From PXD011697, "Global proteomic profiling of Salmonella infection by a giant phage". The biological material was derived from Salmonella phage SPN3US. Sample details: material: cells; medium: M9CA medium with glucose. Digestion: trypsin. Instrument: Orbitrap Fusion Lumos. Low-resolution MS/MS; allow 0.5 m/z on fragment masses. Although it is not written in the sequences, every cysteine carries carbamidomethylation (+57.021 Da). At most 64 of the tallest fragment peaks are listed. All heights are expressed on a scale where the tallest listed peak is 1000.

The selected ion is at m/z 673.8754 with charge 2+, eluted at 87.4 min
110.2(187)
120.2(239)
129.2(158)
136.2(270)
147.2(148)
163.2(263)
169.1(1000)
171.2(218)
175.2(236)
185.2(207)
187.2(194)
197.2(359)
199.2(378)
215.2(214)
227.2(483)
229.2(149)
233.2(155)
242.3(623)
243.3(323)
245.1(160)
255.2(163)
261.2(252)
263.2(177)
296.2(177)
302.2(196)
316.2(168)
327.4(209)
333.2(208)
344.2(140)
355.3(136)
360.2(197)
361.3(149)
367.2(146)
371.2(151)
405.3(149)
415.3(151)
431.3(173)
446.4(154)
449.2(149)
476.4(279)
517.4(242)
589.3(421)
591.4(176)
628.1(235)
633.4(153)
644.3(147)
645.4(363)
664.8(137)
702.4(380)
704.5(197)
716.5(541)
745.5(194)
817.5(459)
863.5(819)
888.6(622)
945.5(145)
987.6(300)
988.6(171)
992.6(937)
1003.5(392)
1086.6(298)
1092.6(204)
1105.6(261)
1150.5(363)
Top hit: AGIIEFAQALSAR (high, 99%)
Mods: none; Chemical formula: C60H99N17O18; Bonds covered: 10 of 12; Neutral mass: 1345.736 Da; Residues whose order the peaks leave open: A1-G2, S11-A12
Matched peaks:
| m/z | ion |
|---|---|
| 175.2 | y1 |
| 333.2 | y3 |
| 446.4 | y4 |
| 517.4 | y5 |
| 645.4 | y6 |
| 716.5 | y7 |
| 863.5 | y8 |
| 992.6 | y9 |
| 1105.6 | y10 |
| 129.2 | b2 |
| 242.3 | b3 |
| 355.3 | b4 |
| 702.4 | b7 |
| 229.2 | y2-NH3 |
| 316.2 | y3-NH3 |
| 327.4 | a4 |
| 664.8 | precursor-H2O++ |
| 120.2 | immonium F |